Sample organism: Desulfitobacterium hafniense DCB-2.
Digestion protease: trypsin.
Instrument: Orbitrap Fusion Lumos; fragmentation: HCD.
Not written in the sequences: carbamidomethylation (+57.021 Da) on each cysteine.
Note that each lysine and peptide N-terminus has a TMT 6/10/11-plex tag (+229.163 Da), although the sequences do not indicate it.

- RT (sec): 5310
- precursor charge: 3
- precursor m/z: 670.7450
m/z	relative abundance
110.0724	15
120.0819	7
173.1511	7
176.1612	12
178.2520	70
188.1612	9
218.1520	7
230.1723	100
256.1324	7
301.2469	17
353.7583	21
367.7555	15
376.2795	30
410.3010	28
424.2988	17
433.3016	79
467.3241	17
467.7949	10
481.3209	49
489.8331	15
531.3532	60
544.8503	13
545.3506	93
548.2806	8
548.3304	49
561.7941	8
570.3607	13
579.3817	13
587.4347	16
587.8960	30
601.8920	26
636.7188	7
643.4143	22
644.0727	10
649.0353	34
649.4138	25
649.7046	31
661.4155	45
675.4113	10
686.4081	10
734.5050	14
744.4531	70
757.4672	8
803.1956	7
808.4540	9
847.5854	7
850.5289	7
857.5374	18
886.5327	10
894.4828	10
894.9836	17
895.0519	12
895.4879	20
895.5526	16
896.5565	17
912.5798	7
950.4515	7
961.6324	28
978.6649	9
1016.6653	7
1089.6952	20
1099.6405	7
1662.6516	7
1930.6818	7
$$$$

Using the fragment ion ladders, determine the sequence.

The 3+ precursor ion, m/z 670.7450, has neutral mass 2009.213 Da.

y ladder as read from the C-terminus, with water plus a proton (19.018) as the base:
y1 376.2795: +357.2617 = K(+229.16)
y2 433.3016: +57.0221 = G
y3 548.3304: +115.0288 = D
y4 661.4155: +113.0851 = L/I
y5 808.4540: +147.0385 = M(+15.99)
From the final y ion to the full peptide (MH+): 1201.77 = a gap of unknown composition

From a start of one proton (1.007), the b ions read from the N-terminal end:
b1 587.4347: +586.4274 = K(+229.16) with the terminal +229.16
b2 734.5050: +147.0703 = F
b3 847.5854: +113.0804 = L/I
b4 961.6324: +114.0470 = N
b5 1089.6952: +128.0628 = Q

The complement of y 808.4540 lies 113.08 from b 1089.6952: L/I

Match: KFINQIM(+15.99)LDGK, calculated mass 2009.195 Da. These steps cannot tell L from I.

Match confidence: 0.99
Labelled peaks:
376.2795,y1
433.3016,y2
548.3304,y3
661.4155,y4
808.4540,y5
587.4347,b1
734.5050,b2
367.7555,b2²⁺
847.5854,b3
424.2988,b3²⁺
961.6324,b4
481.3209,b4²⁺
1089.6952,b5
545.3506,b5²⁺
601.8920,b6²⁺
675.4113,b7²⁺
744.4531,y5-CH4SO
857.5374,y6-CH4SO
1099.6405,y8-CH4SO
649.4138,precursor-CH4SO³⁺
120.0819,imm F
230.1723,cleaved tag